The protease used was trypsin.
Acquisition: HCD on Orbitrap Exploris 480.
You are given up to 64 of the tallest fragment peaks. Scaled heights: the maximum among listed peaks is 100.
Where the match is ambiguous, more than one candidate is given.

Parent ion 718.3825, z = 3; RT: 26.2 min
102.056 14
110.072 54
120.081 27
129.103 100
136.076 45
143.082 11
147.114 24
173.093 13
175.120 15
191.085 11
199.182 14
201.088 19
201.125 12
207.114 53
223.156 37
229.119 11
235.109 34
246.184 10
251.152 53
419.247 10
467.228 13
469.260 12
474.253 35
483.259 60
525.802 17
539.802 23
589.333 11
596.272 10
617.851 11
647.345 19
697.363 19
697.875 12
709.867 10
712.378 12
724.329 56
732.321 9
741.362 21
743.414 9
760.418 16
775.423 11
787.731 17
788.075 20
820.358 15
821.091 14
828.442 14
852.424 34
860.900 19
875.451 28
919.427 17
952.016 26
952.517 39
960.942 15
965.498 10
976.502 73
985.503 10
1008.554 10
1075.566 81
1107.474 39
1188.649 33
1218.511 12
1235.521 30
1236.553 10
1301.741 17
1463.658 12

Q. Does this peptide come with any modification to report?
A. No reportable modification.

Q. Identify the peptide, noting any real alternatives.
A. HLTDEGAKLIVTDINSEAVK
Match confidence: 90%

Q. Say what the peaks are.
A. immonium E = 102.06, immonium H = 110.07, y1-H2O = 129.10, y1 = 147.11, int. EA-CO = 173.09, int. EA = 201.09, int. VT = 201.13, a2 = 223.16, int. DI = 229.12, y2 = 246.18, b2 = 251.15, b4 = 467.23, b9-H2O^2+ = 474.25, b9^2+ = 483.26, b10^2+ = 539.80, b11^2+ = 589.33, b5 = 596.27, y6 = 647.35, b13^2+ = 697.36, p-H2O^3+ = 712.38, b7 = 724.33, y7 = 760.42, b8 = 852.42, y8 = 875.45, y18^2+ = 952.02, y18^2+ M+1 = 952.52, b9 = 965.50, y9 = 976.50, y19^2+ = 1008.55, y10 = 1075.57, y11 = 1188.65, y12 = 1301.74